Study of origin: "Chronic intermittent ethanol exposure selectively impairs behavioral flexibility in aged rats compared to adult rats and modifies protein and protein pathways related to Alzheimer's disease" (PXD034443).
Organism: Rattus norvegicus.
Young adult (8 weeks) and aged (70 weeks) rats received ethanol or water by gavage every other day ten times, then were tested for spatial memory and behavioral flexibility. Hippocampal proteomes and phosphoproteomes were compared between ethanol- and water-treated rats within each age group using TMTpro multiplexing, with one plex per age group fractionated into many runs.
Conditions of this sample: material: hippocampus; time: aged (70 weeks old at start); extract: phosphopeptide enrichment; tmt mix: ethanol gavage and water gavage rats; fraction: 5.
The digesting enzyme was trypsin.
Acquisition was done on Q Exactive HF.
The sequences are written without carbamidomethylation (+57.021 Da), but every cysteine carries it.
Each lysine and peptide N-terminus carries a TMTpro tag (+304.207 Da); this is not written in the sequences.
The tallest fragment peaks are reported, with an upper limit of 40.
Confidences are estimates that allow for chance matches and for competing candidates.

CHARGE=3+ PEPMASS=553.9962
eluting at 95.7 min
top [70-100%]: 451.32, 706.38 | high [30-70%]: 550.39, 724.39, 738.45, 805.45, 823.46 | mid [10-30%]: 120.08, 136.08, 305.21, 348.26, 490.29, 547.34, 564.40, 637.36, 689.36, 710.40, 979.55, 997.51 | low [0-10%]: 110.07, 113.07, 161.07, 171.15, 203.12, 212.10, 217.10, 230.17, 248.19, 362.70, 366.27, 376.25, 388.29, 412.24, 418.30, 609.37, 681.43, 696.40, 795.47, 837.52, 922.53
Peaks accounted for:
451.32,y(1)+ +K
550.39,y(2)+ +V
681.43,y(3)+ +M
738.45,y(4)+ +G
837.52,y(5)+ +V
376.25,b(1)+ +A
490.29,b(2)+ +N
637.36,b(3)+ +F
724.39,b(4)+ +S
823.46,b(5)+ +V
922.53,b(6)+ +V
979.55,b(7)+ +G
706.38,b(4)-H2O+
805.45,b(5)-H2O+
348.26,a(1)+
609.37,a(3)+
696.40,a(4)+
795.47,a(5)+
120.08,imm(F)
305.21,whole tag
Candidates:
- ANFSVVGMVK, near certain
Modifications: only the fixed ones
Molecular formula: C63[13C]14H128N14[15N]4O19S
Calculated monoisotopic mass: 1658.9675 Da
Precursor error: -0.4 ppm
Matched intensity: 79%
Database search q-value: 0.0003
Protein: Wolframin ER transmembrane glycoprotein (Wfs1, E9PT53)
Protein positions: 671-680
Measured neutral mass: 1658.967 Da
Stretches of unproven order: none